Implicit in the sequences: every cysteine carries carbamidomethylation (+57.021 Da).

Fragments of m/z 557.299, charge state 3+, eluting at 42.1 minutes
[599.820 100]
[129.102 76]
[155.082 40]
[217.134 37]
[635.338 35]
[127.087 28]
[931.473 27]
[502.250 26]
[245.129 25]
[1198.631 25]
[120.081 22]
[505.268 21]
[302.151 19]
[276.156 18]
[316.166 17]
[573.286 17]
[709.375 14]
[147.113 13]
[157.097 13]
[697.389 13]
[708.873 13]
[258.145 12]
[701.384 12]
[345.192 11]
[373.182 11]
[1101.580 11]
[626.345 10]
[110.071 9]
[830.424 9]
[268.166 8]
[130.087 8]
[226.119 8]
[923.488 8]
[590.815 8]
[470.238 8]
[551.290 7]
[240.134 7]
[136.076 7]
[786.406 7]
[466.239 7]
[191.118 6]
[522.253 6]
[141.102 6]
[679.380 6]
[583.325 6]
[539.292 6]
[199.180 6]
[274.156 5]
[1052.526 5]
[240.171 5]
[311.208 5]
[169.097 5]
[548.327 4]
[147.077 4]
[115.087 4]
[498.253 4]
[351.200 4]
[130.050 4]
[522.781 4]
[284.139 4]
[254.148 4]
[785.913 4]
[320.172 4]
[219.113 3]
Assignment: VGPFAPGITEKAPEEK
Confidence: 99%
Matched intensity: 82%
Assigned peaks:
- Imm-F, 120.081
- int. GP-CO, 127.087
- a2+, 129.102
- y1-NH3+, 130.087
- int. AP-CO, 141.102
- y1+, 147.113
- int. GP, 155.082
- b2+, 157.097
- int. AP, 169.097
- int. FA-CO, 191.118
- int. PF-CO, 217.134
- int. FA, 219.113
- int. APG, 226.119
- int. PF, 245.129
- b3+, 254.148
- y2-H2O+, 258.145
- int. PGI, 268.166
- y2+, 276.156
- int. GPF, 302.151
- int. PFA, 316.166
- y8++, 466.239
- int. PFAPG, 470.238
- int. PGITE, 498.253
- y4+, 502.250
- y14+++, 505.268
- y9++, 522.781
- y10++, 551.290
- y5+, 573.286
- int. PFAPGI, 583.325
- y11-H2O++, 590.815
- y11++, 599.820
- y12++, 635.338
- y6+, 701.384
- y13++, 708.873
- y13++ iso1, 709.375
- y15++, 785.913
- y7+, 830.424
- y8+, 931.473
- y10+, 1101.580
- y11+, 1198.631

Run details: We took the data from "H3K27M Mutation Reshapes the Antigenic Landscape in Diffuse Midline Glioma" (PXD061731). The sample analysed here came from Homo sapiens. Sample conditions: strain: BT245; material: cells; genotype: H3K27M knockout (mutant H3F3A allele disrupted); health: diffuse midline glioma, H3K27-altered; treatment: untreated; medium: tumour stem medium; extract: HLA class I immunoprecipitation (W6/32). Digestion: none; peptides measured without protease treatment. MS2 spectra: HCD, acquired on Orbitrap Exploris 480.